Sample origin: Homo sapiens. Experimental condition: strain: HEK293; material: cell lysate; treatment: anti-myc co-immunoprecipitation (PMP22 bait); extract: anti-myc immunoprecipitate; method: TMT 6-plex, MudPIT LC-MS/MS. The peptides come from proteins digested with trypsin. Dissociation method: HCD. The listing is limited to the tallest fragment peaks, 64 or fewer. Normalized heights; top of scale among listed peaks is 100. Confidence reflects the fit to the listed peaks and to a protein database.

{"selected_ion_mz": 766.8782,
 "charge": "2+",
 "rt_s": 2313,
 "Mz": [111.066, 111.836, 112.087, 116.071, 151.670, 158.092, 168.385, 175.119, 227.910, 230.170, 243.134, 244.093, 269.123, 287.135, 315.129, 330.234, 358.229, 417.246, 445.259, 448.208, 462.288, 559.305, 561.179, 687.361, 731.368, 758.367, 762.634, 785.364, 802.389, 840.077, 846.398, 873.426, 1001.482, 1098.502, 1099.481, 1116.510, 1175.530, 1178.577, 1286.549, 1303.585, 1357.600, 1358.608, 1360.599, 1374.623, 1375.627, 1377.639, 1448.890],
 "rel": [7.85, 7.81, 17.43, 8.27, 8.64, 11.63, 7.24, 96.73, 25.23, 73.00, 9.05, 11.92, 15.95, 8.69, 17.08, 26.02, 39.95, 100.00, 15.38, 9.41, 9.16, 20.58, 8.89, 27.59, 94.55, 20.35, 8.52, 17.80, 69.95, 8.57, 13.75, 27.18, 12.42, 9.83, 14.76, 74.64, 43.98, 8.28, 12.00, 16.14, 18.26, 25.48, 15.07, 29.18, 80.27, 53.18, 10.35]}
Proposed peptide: [+229.1629]-QSNQDAQDIER
Certainty: 99%
Alternative assignments: none close
PTMs: a TMT 6/10/11-plex tag on the N-terminus; Chemical formula: C58[13C]4H102N19[15N]O25; Calculated mass: 1531.7430 Da; Mass error: -0.7 ppm; Bond coverage: 9 of 10; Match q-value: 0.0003; From protein: Tyrosine-protein phosphatase non-receptor type 13 (PTPN13, Q12923); Residues: 875-885; Neutral mass: 1531.742 Da; Residues whose order the peaks leave open: I9-E10
Matched peaks:
417.246: y_3
175.119: y_1
731.368: y_6
1116.510: b_8
230.170: intact tag
802.389: b_5
1175.530: y_10
358.229: b_1
687.361: b_4
873.426: b_6
330.234: a_1
559.305: b_3
758.367: p-NH3++
785.364: b_5-NH3
112.087: imm R-NH3
315.129: internal QDA
445.259: b_2
1099.481: b_8-NH3
846.398: y_7
1001.482: b_7
244.093: internal QD
158.092: y_1-NH3
1098.502: b_8-H2O
243.134: internal IE
287.135: y_2-NH3